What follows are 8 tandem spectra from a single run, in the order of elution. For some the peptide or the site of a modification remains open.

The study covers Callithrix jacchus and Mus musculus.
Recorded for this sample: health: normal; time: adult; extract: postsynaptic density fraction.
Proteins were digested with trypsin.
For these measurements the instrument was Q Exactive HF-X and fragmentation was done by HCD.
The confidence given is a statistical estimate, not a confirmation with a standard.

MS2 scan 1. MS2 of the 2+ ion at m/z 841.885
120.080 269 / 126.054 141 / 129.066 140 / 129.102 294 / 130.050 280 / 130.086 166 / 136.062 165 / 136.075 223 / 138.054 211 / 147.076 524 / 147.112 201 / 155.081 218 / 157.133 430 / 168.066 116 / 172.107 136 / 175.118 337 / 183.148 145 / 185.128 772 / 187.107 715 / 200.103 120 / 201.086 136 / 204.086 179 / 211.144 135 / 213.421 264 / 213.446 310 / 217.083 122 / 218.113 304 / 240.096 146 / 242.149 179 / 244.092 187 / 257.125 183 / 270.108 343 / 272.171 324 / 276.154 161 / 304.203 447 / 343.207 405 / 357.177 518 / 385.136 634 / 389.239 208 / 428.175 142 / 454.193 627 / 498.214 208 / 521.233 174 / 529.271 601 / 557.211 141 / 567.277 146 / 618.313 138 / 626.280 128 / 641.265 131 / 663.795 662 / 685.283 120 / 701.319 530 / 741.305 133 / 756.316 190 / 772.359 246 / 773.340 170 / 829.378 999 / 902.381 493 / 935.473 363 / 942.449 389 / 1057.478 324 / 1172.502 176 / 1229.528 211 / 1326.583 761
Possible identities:
1. LAGDPGDDLGAGDGEAPR - very strong
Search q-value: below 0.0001; Source protein: Chronophin (PDXP, U3E5L2); Species: Callithrix jacchus
Peak identities: 175.118 y1+, 272.171 y2+, 343.207 y3+, 529.271 y5+, 701.319 y7+, 772.359 y8+, 829.378 y9+, 942.449 y10+, 1057.478 y11+, 1172.502 y12+, 1229.528 y13+, 1326.583 y14+, 663.795 y14++, 185.128 b2+, 242.149 b3+, 357.177 b4+, 626.280 b7+, 741.305 b8+, 157.133 a2+, 129.066 int(AG), 155.081 int(PG), 201.086 int(EA), 244.092 int(AGD), 270.108 int(GDP), 385.136 int(DPGD), 498.214 int(PGDDL)

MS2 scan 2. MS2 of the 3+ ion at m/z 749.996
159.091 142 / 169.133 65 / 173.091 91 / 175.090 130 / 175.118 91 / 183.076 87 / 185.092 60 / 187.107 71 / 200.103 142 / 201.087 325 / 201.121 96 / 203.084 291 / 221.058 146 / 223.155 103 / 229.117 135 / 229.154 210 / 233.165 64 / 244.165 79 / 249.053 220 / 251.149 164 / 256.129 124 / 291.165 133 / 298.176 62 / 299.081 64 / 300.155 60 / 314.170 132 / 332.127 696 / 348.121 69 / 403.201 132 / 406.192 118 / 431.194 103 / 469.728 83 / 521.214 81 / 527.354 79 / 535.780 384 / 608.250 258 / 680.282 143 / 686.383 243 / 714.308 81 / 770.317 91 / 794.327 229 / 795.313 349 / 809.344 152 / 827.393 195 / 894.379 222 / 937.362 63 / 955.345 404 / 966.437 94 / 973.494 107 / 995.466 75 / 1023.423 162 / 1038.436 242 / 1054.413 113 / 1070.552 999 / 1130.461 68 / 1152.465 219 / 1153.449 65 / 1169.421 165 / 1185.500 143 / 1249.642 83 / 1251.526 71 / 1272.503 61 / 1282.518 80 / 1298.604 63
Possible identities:
1. AQQM(+15.99)HTGPVLDVC(+58.01)WSDDGSK - very strong
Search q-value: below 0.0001
Peak identities: 291.165 y3+, 406.192 y4+, 521.214 y5+, 608.250 y6+, 794.327 y7+, 955.345 y8+, 1054.413 y9+, 1169.421 y10+, 1282.518 y11+, 200.103 b2+, 770.317 b7+, 966.437 b9+, 183.076 b2-NH3+, 256.129 int(TGP), 159.091 immonium W
Probable co-eluting peptide: MAEVPPSEAMTLPK, 2+, precursor 750.87. Ions: 203.084 b2+, 244.165 y2+, 332.127 b3+, 431.194 b4+, 973.494 y9+, 1070.552 y10+

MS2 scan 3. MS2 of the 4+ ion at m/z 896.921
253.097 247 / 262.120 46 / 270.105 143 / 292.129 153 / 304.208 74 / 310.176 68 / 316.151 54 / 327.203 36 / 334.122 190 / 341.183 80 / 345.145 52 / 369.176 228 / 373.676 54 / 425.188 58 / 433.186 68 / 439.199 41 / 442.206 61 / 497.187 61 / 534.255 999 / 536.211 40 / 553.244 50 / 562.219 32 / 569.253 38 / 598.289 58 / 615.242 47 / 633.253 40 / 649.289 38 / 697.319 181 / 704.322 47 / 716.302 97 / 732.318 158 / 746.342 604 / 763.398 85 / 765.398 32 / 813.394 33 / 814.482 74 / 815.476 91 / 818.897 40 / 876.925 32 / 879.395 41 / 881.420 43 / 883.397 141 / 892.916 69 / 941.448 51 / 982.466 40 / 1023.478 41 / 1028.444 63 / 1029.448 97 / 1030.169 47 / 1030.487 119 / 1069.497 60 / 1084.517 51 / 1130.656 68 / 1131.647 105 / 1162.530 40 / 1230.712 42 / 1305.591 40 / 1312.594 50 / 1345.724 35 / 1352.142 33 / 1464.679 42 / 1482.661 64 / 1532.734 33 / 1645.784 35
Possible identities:
1. WM(+15.99)YPSDRPLPSNDKEQLQAGWSVHPSGQSDR - strong
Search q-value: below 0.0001; Source protein: Rabphilin-3A (RPH3A, U3D5V8); Species: Callithrix jacchus
Peak identities: 649.289 y6+, 746.342 y7+, 373.676 y7++, 883.397 y8+, 442.206 y8++, 982.466 y9+, 1069.497 y10+, 1312.594 y12+, 876.925 y16++, 941.448 y17++, 1030.169 y28+++, 1084.517 y29+++, 334.122 b2+, 497.187 b3+, 1162.530 b9+, 433.186 b3-CH4SO+

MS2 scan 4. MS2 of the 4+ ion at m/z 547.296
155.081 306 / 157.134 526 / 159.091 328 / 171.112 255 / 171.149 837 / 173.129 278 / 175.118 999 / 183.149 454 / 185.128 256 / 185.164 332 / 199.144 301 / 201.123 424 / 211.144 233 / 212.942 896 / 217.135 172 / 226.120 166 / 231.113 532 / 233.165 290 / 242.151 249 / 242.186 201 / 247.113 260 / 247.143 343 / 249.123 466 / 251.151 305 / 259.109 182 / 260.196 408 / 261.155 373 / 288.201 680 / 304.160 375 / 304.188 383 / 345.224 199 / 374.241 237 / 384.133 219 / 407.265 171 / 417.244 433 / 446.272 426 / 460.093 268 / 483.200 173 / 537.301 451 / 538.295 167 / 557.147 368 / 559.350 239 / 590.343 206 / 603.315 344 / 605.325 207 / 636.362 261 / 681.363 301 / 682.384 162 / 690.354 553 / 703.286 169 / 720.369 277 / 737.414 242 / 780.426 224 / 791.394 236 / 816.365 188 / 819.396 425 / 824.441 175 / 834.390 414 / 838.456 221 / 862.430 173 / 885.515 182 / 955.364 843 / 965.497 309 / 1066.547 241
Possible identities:
1. GPLHHATVLGHTGQVC(+58.01)LFLK - strong
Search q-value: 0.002
Peak identities: 260.196 y2+, 407.265 y3+, 681.363 y5+, 780.426 y6+, 965.497 y8+, 1066.547 y9+, 155.081 b2+, 242.186 y2-H2O+

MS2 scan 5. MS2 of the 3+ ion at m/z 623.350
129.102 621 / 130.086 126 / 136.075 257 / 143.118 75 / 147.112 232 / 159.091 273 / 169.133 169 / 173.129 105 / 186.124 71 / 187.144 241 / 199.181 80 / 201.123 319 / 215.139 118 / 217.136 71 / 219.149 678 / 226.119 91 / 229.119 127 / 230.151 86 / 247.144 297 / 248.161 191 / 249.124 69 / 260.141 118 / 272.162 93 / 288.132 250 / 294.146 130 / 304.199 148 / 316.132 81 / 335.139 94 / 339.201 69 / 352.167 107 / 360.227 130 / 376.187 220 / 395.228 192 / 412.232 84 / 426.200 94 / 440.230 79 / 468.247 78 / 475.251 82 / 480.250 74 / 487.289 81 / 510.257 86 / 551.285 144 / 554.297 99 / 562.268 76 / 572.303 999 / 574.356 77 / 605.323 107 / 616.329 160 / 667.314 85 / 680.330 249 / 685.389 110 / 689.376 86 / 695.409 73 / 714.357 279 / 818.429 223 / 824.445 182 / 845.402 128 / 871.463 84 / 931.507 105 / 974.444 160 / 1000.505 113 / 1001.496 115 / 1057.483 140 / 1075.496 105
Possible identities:
1. DIKPQLELIEDEGKLK - very strong
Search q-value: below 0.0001; Source protein: Microtubule associated protein 1B (MAP1B, F6RH40); Species: Callithrix jacchus
Peak identities: 147.112 y1+, 574.356 y5+, 689.376 y6+, 818.429 y7+, 931.507 y8+, 229.119 b2+, 695.409 b6+, 824.445 b7+, 129.102 y1-H2O+, 130.086 y1-NH3+, 339.201 b3-H2O+, 201.123 a2+
Probable co-eluting peptide: TIRPMDMETIEASVM(+15.99)K, 3+, precursor 623.30. Ions: 215.139 b2+, 294.146 y2+, 480.250 y4+, 551.285 y5+, 680.330 y6+, 714.357 b6+, 845.402 b7+, 974.444 b8+, 1075.496 b9+

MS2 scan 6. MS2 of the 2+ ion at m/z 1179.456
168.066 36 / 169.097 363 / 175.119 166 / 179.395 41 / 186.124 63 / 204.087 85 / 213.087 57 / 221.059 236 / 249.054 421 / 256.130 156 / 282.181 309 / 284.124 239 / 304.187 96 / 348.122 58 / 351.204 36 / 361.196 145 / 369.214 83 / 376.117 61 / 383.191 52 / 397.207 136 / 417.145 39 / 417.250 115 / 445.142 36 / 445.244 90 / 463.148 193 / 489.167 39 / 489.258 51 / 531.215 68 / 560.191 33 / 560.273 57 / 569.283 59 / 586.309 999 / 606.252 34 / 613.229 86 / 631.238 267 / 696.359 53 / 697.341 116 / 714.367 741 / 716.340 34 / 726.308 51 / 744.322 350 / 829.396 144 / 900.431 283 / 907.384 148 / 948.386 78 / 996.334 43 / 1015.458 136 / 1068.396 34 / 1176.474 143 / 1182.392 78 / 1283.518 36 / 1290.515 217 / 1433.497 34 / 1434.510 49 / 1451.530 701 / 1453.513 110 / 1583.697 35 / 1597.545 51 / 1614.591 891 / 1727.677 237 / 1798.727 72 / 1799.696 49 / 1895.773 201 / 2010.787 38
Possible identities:
1. SC(+58.01)VDPALYC(+58.01)NC(+58.01)DADQPQWR - very strong
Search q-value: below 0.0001; Source protein: Contactin-associated protein 1 (CNTNAP1, U3F7V4); Species: Callithrix jacchus
Peak identities: 175.119 y1+, 361.196 y2+, 489.258 y3+, 586.309 y4+, 714.367 y5+, 829.396 y6+, 900.431 y7+, 1015.458 y8+, 1176.474 y9+, 1290.515 y10+, 1451.530 y11+, 1614.591 y12+, 1727.677 y13+, 1798.727 y14+, 1895.773 y15+, 948.386 y15++, 2010.787 y16+, 249.054 b2+, 348.122 b3+, 463.148 b4+, 631.238 b6+, 744.322 b7+, 907.384 b8+, 1068.396 b9+, 569.283 y4-NH3+, 697.341 y5-NH3+, 1434.510 y11-NH3+, 445.142 b4-H2O+, 613.229 b6-H2O+, 726.308 b7-H2O+, 221.059 a2+, 169.097 int(PA), 213.087 int(DP), 282.181 int(PAL), 284.124 int(DPA), 376.117 int(C(+58.01)VD), 383.191 int(VDPA), 397.207 int(DPAL), 445.244 int(PALY)

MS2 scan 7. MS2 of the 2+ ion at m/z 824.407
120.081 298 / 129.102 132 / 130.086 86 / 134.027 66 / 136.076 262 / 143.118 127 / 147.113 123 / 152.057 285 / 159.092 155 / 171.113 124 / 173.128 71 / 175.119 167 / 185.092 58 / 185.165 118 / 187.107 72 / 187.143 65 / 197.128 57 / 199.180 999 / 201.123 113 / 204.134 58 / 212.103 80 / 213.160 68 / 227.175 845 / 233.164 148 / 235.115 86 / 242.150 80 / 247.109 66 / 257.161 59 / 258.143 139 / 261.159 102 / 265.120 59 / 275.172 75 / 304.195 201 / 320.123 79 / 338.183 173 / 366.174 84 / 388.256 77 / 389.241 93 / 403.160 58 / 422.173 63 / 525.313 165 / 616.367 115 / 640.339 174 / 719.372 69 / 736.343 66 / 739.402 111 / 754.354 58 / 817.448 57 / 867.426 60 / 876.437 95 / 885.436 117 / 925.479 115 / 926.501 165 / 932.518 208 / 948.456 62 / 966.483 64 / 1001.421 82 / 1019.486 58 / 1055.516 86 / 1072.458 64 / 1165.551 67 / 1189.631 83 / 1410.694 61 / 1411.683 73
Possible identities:
1. GLVDSNWC(+58.01)VGAVLEK - strong
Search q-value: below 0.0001
Peak identities: 147.113 y1+, 389.241 y3+, 616.367 y6+, 171.113 b2+, 129.102 y1-H2O+, 130.086 y1-NH3+, 258.143 y2-H2O+, 754.354 b7-H2O+, 143.118 a2+, 159.092 immonium W

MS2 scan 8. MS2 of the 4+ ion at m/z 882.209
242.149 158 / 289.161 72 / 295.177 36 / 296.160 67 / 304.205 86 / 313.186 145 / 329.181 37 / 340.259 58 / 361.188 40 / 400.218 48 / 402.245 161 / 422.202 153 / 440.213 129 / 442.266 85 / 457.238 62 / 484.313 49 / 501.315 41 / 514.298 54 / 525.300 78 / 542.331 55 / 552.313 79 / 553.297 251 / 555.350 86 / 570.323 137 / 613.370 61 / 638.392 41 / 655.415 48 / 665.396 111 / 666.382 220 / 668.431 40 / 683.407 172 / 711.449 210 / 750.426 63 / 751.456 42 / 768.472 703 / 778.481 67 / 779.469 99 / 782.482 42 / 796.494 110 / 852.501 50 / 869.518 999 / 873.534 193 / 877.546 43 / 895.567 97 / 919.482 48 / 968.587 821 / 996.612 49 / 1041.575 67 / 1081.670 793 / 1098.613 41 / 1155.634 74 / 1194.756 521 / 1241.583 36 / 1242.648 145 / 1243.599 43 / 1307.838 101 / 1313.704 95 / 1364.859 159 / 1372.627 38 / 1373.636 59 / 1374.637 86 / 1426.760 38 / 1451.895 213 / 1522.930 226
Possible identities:
1. AILDIERPDLM(+15.99)IYEPHFTYSLLEHVELPR - weak
Peak identities: 514.298 y4+, 613.370 y5+, 750.426 y6+, 919.482 y15++